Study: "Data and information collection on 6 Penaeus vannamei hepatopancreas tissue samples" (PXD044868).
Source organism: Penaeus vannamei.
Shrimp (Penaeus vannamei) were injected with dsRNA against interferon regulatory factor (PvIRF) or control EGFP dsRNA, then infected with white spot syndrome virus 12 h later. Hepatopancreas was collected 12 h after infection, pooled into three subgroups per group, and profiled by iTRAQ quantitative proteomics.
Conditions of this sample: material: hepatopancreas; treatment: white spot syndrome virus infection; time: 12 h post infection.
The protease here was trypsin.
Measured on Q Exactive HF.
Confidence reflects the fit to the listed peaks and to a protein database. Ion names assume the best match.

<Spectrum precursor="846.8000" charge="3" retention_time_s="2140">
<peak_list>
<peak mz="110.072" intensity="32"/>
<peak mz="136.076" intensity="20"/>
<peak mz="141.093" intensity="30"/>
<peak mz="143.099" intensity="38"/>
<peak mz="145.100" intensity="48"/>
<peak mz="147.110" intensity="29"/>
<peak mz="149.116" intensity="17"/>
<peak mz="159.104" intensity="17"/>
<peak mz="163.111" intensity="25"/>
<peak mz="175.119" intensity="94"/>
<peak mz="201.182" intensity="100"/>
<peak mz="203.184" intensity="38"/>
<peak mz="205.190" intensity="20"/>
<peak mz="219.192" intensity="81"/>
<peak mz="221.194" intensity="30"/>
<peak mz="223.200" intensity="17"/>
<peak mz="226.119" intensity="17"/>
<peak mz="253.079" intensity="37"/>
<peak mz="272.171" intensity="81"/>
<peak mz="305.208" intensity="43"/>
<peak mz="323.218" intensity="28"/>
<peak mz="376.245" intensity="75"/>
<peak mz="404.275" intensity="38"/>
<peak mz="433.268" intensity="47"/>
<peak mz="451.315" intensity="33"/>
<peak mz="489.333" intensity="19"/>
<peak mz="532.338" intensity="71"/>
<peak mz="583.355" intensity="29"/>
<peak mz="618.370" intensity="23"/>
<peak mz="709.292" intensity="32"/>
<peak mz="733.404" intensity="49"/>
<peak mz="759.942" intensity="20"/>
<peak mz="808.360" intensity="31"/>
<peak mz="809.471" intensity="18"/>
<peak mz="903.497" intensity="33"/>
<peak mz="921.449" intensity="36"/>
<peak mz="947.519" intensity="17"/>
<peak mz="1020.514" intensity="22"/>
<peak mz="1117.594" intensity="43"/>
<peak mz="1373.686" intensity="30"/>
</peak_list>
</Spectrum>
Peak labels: y1+ +R = 175.119; y6+ = 709.292; y7+ +V = 808.360; y8+ +I = 921.449; y9+ +V = 1020.514; y12+ +PQQ = 1373.686; y13++ +K(itraq8) = 903.497; b1+ +(itraq8)-A = 376.245; b2+ +L = 489.333; b3+ +E = 618.370; b4+ +D = 733.404; b5++ +K(itraq8) = 583.355; b8++ +PQQ = 759.942; b9++ +V = 809.471
First choice: (itraq8)-ALEDK(itraq8)PQQVIVAC(pam)SSDR
Certainty: favoured, 70%
Other candidates: none
Precursor neutral mass: 2537.378 Da